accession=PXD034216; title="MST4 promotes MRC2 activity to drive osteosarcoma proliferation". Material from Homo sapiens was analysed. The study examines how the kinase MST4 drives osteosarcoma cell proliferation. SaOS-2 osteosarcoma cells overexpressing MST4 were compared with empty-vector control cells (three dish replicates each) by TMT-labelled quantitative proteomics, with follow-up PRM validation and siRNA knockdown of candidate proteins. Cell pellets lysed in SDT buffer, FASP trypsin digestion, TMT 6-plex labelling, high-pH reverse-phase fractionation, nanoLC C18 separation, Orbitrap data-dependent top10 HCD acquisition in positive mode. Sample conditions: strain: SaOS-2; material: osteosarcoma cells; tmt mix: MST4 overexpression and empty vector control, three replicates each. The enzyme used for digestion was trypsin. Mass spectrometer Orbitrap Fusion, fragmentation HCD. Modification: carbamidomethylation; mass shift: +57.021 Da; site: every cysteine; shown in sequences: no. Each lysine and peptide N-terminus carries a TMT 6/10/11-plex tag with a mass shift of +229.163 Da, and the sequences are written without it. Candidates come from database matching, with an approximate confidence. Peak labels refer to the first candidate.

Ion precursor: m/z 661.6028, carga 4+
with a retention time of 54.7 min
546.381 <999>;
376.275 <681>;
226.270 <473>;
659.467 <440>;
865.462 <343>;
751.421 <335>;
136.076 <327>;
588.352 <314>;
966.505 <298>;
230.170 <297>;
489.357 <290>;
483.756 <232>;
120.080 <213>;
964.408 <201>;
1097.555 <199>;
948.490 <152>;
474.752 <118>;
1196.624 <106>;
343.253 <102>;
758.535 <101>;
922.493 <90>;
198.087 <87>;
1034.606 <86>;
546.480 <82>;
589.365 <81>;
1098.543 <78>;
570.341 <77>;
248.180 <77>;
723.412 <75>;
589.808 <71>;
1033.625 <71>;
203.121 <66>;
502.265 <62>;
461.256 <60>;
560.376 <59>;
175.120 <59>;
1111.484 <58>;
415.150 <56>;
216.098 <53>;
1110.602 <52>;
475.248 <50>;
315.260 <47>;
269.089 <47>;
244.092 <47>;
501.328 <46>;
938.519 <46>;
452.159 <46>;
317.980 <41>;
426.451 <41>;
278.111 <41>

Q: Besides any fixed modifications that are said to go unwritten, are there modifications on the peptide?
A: No modification to report.

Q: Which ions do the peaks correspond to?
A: 376.275 is y1 +K | 489.357 is y2 +L | 546.381 is y3 +G | 659.467 is y4 +L | 758.535 is y5 +V | 1033.625 is y8 +GSM | 343.253 is b1 +L | 501.328 is b3 +TG | 588.352 is b4 +S | 751.421 is b5 +Y | 865.462 is b6 +N | 966.505 is b7 +T | 1097.555 is b8 +M | 1196.624 is b9 +V | 570.341 is b4-H2O | 948.490 is b7-H2O | 315.260 is a1 | 938.519 is a7 | 198.087 is internal-NT-H2O | 216.098 is internal-NT | 244.092 is internal-NE | 278.111 is internal-YN | 136.076 is immonium Y | 230.170 is cleaved tag

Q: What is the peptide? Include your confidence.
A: LTGSYNTMVGNNEGSMVLGLK
Estimated confidence: secure

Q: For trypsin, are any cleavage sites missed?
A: None were missed.

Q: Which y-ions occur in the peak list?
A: y1, y2, y3, y4, y5 and y8.